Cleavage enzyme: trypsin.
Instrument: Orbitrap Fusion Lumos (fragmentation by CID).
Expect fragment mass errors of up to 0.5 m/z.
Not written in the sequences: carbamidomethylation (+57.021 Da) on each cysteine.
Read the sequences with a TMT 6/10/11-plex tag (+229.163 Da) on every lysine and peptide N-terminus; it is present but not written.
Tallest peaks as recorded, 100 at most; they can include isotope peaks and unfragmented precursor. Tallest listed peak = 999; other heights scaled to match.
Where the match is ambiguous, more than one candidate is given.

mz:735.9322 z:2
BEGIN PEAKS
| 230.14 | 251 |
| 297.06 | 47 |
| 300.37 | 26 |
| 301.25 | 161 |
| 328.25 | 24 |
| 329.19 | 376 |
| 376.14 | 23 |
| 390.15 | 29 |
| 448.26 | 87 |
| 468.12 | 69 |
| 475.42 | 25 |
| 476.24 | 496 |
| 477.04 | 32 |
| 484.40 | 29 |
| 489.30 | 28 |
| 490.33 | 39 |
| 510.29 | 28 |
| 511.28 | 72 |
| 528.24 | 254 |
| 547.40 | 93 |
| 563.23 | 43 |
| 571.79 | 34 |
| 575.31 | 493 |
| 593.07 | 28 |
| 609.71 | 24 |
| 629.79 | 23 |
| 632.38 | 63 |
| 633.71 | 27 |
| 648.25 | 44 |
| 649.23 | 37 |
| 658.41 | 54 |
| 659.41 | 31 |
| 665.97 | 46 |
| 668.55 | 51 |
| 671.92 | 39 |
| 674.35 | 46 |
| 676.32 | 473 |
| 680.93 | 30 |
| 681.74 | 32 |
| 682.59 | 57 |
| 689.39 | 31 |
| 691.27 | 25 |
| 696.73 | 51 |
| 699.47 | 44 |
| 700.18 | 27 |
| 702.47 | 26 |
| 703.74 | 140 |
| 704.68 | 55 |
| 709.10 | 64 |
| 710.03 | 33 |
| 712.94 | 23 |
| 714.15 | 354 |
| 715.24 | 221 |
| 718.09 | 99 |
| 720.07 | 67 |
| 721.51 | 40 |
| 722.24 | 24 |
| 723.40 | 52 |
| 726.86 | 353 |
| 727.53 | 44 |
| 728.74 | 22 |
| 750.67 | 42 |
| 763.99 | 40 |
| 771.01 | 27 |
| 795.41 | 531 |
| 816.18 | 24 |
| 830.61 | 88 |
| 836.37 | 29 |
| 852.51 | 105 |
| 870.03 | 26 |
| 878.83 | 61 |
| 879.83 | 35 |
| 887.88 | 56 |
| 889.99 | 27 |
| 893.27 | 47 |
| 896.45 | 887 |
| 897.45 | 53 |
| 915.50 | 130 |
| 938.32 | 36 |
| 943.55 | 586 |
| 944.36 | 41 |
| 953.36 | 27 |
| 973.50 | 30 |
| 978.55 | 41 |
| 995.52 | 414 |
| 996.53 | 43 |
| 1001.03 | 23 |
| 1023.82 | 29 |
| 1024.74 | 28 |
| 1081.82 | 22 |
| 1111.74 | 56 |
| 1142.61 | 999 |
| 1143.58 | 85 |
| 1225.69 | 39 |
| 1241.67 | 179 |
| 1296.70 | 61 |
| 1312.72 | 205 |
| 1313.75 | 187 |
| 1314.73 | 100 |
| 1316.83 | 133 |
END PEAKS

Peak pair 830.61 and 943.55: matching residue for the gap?
Measured gap 112.94 versus residue mass 113.08: a match to leucine or isoleucine (L/I).

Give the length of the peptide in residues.
Number of residues: 12.

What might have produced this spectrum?
VFVTGPLPAQGR, very strong, 99%

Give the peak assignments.
528.24 [y5+] | 795.41 [y8+] | 896.45 [y9+] | 995.52 [y10+] | 1142.61 [y11+] | 329.19 [b1+] | 476.24 [b2+] | 575.31 [b3+] | 676.32 [b4+] | 830.61 [b6+] | 943.55 [b7+] | 1111.74 [b9+] | 1296.70 [b11+] | 510.29 [y5-H2O+] | 511.28 [y5-NH3+] | 978.55 [y10-NH3+] | 658.41 [b4-H2O+] | 301.25 [a1+] | 448.26 [a2+] | 547.40 [a3+] | 915.50 [a7+] | 726.86 [p-H2O++] | 477.04 [b2+ isotope] | 897.45 [y9+ isotope] | 944.36 [b7+ isotope] | 996.53 [y10+ isotope] | 1143.58 [y11+ isotope]

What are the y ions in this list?
y5, y8, y9, y10 and y11.

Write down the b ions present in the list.
b1, b2, b3, b4, b6, b7, b9 and b11.

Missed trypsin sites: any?
There are none.